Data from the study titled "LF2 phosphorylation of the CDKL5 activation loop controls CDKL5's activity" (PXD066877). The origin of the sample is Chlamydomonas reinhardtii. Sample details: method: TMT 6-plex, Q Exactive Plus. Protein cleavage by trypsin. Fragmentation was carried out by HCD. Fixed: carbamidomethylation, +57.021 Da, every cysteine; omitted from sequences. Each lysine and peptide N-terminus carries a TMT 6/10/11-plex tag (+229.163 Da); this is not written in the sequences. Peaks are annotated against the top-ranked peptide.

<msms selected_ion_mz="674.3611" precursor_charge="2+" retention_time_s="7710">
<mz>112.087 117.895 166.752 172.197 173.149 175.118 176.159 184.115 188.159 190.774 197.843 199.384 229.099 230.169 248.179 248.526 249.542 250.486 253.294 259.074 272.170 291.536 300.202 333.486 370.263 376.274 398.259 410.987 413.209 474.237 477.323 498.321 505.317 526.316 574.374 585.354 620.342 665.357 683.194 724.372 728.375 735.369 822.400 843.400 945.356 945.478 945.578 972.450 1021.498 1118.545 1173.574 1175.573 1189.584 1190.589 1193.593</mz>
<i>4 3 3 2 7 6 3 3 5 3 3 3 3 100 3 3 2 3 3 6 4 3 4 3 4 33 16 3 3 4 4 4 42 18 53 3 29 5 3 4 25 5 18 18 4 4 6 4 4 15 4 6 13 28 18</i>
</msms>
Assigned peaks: [(230.169, "intact tag"), (505.317, "y2"), (376.274, "y1"), (620.342, "y3"), (728.375, "b5"), (822.400, "y5"), (526.316, "b3"), (843.400, "b6"), (398.259, "b2"), (735.369, "y4"), (665.357, "precursor-H2O++"), (370.263, "a2"), (972.450, "b7"), (498.321, "a3"), (1021.498, "y7")]
Ranking: {"PAQSDDEK": "99%"}
PTMs: only the fixed ones
Calculated mass: 1346.7084 Da
Precursor mass error: -0.5 ppm
Bonds covered: 7 of 7
Precursor neutral mass: 1346.708 Da
Residues the ladder does not order: none